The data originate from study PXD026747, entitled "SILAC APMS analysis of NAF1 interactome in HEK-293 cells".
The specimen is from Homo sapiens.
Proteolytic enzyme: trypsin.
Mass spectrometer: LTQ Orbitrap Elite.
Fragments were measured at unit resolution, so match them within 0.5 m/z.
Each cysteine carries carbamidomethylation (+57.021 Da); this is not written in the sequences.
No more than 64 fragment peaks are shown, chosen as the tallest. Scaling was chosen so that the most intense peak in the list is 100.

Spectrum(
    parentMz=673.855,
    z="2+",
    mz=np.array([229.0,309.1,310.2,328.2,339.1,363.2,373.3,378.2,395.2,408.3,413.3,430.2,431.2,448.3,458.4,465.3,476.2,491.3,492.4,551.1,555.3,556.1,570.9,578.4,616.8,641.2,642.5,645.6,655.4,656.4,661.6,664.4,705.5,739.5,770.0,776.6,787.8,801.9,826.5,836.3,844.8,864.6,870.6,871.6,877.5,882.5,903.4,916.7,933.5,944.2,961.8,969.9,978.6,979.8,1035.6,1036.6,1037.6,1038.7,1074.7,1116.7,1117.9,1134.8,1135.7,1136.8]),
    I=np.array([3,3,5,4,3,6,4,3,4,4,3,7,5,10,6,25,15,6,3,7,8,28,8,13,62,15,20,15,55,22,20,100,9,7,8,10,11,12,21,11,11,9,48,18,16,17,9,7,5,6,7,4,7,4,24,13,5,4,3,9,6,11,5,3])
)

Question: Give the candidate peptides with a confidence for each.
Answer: VDYYEVLGVQR[Label:13C(6)] (98%)

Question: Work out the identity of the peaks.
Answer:
309.1: y2 +QR[Label:13C(6)]
408.3: y3 +V
465.3: y4 +G
578.4: y5 +L
378.2: b3 +VDY
882.5: b7
448.3: y4-NH3
664.4: precursor-H2O^2

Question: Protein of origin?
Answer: DnaJ homolog subfamily B member 6 (DNAJB6, O75190), residues 2 to 12.

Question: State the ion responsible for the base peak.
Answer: The peak at m/z 664.4 is precursor-H2O^2: the whole peptide after loss of water.